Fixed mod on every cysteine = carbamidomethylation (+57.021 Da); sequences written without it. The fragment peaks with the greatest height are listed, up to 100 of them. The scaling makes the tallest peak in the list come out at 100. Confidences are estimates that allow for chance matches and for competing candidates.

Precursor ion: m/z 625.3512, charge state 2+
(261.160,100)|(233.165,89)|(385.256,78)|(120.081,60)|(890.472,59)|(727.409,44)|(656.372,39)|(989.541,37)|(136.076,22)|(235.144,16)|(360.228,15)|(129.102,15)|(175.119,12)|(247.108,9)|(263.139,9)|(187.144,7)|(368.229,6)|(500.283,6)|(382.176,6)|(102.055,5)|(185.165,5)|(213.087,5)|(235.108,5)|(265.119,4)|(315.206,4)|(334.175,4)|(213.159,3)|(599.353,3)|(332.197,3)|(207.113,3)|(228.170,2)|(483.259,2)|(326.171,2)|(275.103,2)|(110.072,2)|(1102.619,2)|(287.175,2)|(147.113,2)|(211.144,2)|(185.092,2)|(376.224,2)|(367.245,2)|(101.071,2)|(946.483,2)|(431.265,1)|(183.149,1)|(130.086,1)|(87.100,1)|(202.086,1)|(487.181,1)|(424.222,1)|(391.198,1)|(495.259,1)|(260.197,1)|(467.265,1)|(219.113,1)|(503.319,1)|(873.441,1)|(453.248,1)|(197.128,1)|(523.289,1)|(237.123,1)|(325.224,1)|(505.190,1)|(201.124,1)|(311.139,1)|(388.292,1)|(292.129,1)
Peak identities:
immonium F	120.081
immonium Y	136.076
y1	175.119
internal-PL-CO	183.149
internal-DP-CO	185.092
internal-LV-CO	185.165
internal-YA-CO	207.113
internal-PL	211.144
internal-DP	213.087
internal-LV	213.159
a2	233.165
internal-YA	235.108
internal-VY-CO	235.144
b2	261.160
internal-VY	263.139
internal-YAG	292.129
internal-DPL	326.171
internal-VYA	334.175
b3	360.228
y3-H2O	367.245
y3-NH3	368.229
internal-LVY	376.224
y3	385.256
internal-VYAG	391.198
y4-NH3	483.259
y4	500.283
b4	523.289
y5	599.353
y6	656.372
y7	727.409
y8-NH3	873.441
y8	890.472
y9	989.541
y10	1102.619
Match: FLVYAGVDPLR
P(correct): 99%
Next best: none
Modified residues: none | Formula: C60H92N14O15 | Precursor error: +1.0 ppm | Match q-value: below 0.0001 | Source protein: Amidohydrolase family protein (MXAN_0094, Q1DG46) | Position in protein: 109-119 | Species: Myxococcus xanthus | Neutral mass: 1248.688 Da | Residues the ladder does not order: P9-L10

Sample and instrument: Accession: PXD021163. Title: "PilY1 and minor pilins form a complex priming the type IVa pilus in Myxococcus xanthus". The material is from Myxococcus xanthus DK 1622. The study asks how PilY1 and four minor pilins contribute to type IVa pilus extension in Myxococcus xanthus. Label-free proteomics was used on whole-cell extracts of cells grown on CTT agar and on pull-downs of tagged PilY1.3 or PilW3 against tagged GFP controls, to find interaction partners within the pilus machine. Sample details: strain: DK1622 derivative. The sample was digested using trypsin. The experiment used Q Exactive as its mass spectrometer.